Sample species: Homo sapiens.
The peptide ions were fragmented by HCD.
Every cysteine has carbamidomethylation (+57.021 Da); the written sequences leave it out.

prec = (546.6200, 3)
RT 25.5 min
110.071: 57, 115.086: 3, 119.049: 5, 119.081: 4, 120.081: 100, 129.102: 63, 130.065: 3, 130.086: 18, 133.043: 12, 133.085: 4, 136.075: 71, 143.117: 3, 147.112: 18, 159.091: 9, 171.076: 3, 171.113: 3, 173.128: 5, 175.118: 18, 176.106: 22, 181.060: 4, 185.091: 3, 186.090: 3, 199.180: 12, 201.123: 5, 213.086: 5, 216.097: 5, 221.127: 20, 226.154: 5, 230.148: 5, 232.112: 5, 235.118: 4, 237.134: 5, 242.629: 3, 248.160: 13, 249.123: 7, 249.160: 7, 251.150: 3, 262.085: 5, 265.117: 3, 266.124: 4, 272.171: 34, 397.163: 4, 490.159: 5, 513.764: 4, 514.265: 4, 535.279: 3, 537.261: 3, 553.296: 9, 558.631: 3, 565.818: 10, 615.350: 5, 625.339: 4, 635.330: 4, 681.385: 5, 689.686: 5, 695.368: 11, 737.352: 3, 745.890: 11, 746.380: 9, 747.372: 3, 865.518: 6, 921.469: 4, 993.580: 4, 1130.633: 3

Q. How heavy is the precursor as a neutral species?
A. 1636.838 Da [(m/z − 1.00728) × 3].

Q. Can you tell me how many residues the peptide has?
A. Residues: 14.

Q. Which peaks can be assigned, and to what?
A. 147.112 -> y1, 248.160 -> y2, 553.296 -> y5, 681.385 -> y6, 865.518 -> y8, 993.580 -> y9, 1130.633 -> y10, 565.818 -> y10^2, 615.350 -> y11^2, 695.368 -> y12^2, 745.890 -> y13^2, 249.123 -> b2, 746.380 -> b13^2, 129.102 -> y1-H2O, 130.086 -> y1-NH3, 230.148 -> y2-H2O, 535.279 -> y5-H2O, 221.127 -> a2, 237.134 -> internal VH, 262.085 -> internal TC, 266.124 -> internal HQ, 397.163 -> internal CVH, 110.071 -> H immonium, 120.081 -> F immonium, 133.043 -> C(cam) immonium

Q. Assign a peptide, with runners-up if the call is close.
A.
- FTCVHQALKGFTTK (confidence 0.99)

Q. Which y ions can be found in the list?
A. y1, y2, y5, y6, y8, y9, y10, y11, y12 and y13.

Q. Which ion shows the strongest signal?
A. At m/z 120.081 the ion is F immonium, which denotes the immonium ion of phenylalanine.

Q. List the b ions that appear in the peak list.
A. b2 and b13.